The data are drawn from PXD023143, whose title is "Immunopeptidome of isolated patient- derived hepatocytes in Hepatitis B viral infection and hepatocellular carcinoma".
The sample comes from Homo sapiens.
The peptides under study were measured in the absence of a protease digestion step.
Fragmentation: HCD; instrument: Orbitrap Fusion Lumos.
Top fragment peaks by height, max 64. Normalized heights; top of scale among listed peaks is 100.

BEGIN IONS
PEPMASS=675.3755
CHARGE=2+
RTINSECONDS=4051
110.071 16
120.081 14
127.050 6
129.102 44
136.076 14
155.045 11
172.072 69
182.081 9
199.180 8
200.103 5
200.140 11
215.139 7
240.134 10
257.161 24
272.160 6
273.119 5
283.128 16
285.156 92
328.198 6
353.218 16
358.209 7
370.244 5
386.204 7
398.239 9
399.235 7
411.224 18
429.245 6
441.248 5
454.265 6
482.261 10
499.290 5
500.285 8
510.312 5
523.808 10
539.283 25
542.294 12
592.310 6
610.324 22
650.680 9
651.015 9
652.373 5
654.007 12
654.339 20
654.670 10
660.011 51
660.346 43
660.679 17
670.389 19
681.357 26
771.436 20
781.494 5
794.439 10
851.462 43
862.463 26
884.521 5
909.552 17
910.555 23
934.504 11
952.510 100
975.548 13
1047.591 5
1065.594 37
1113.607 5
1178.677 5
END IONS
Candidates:
- GNLITGLAAGAKTY 0.99
Precursor error: +1.0 ppm
Matched intensity: 56%
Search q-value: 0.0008
Protein: Carbamoyl-phosphate synthase [ammonia], mitochondrial (CPS1, P31327)
Location: 296-309
Precursor neutral mass: 1348.736 Da
Residues the ladder does not order: G1-N2
Peaks accounted for: 182.08 y1 | 283.13 y2 | 411.22 y3 | 482.26 y4 | 539.28 y5 | 610.32 y6 | 681.36 y7 | 794.44 y8 | 851.46 y9 | 952.51 y10 | 1065.59 y11 | 1178.68 y12 | 172.07 b2 | 285.16 b3 | 398.24 b4 | 499.29 b5 | 592.31 y6-H2O | 934.50 y10-H2O | 1047.59 y11-H2O | 155.05 b2-NH3 | 652.37 b7-NH3 | 257.16 a3 | 370.24 a4 | 200.10 int AAG | 200.14 int AK | 215.14 int IT | 272.16 int ITG | 328.20 int AGAK | 358.21 int GAKT | 136.08 immonium Y
Further peaks fit a co-eluting peptide: RLVLEVAQHLGESTVRTI (3+), giving 781.49 b7 | 862.46 y8 | 909.55 b8 | 975.55 y9